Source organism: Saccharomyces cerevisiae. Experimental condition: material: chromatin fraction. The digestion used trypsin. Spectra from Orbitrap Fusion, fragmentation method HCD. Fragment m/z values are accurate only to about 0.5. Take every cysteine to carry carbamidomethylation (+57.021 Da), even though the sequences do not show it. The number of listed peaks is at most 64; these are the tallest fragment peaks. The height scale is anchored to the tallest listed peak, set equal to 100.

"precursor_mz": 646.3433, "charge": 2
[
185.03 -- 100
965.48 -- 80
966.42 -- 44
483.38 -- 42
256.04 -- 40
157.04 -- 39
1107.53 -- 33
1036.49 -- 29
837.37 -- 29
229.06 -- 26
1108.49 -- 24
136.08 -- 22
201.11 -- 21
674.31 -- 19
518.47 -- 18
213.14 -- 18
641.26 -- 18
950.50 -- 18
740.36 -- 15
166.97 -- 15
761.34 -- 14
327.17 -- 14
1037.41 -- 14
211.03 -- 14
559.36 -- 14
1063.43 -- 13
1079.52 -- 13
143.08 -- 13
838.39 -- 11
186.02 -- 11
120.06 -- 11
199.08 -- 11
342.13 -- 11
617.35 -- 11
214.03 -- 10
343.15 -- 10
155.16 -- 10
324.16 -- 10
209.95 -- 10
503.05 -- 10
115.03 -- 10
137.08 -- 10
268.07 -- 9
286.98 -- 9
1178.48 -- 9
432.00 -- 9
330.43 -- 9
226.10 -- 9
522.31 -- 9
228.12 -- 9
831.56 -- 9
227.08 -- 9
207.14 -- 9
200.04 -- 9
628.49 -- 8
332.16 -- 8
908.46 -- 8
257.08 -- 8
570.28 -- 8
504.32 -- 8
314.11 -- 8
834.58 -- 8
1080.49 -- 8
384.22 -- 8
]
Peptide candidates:
1. IAAAGFQDSYIK[+8.0142] (confidence 99%)
Modifications: a heavy SILAC label on K12 | Molecular formula: C53[13C]6H90N12[15N]2O18 | Theoretical neutral mass: 1290.6700 Da | Explained intensity: 53% | Source protein: SAGA complex/transcription factor TFIID complex subunit TAF5 (TAF5, P38129) | Position in protein: 480-491 | Taxon: Saccharomyces cerevisiae | Precursor neutral mass: 1290.672 Da | Stretches of unproven order: Q7-Y10
Labelled peaks:
  120.06 imm(F)
  136.08 imm(Y)
  155.16 y1+
  157.04 a2+
  185.03 b2+
  228.12 a3+
  256.04 b3+
  268.07 y2+
  327.17 b4+
  384.22 b5+
  483.38 y8++
  641.26 b7-H2O+
  761.34 y6+
  908.46 y7+
  965.48 y8+
  966.42 y8+ isotope
  1036.49 y9+
  1037.41 y9+ isotope
  1107.53 y10+
  1108.49 y10+ isotope
  1178.48 y11+